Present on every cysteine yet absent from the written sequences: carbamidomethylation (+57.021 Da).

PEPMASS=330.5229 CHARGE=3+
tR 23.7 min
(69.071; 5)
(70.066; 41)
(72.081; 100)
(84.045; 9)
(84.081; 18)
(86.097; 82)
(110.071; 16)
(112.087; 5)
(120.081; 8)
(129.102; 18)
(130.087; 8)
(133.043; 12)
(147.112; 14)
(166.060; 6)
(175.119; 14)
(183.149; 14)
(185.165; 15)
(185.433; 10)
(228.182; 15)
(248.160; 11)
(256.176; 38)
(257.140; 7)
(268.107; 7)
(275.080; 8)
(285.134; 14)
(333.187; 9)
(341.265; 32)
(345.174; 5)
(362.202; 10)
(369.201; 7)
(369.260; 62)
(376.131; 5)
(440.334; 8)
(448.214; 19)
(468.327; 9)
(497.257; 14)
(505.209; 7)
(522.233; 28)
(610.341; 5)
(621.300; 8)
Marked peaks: 72.081 is imm. V; 84.081 is imm. K-NH3; 86.097 is imm. L/I; 112.087 is imm. R-NH3; 120.081 is b2-NH3++; 129.102 is y1-H2O; 130.087 is y1-NH3; 133.043 is imm. C(cam); 147.112 is y1; 228.182 is a2; 248.160 is y2; 256.176 is b2; 275.080 is int CN; 341.265 is a3; 345.174 is y3-NH3; 362.202 is y3; 369.260 is b3; 376.131 is int CNT; 440.334 is a4; 468.327 is b4; 505.209 is y4-NH3; 522.233 is y4; 621.300 is y5
Peptide call: RVIVCNTK
Chance of being right: 99%
Mods: only the fixed ones
Chemical formula: C41H76N14O12S
Precursor mass error: -1.9 ppm
Matched intensity: 71%
Bonds covered: 6 of 7
Protein: Galectin-3 (LGALS3, P17931)
Position in protein: 169-176
Taxon: Homo sapiens
Precursor neutral mass: 988.547 Da
Residues the ladder does not order: R1-V2

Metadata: The specimen is from Homo sapiens. The peptides result from digestion with trypsin. Fragmentation technique: HCD.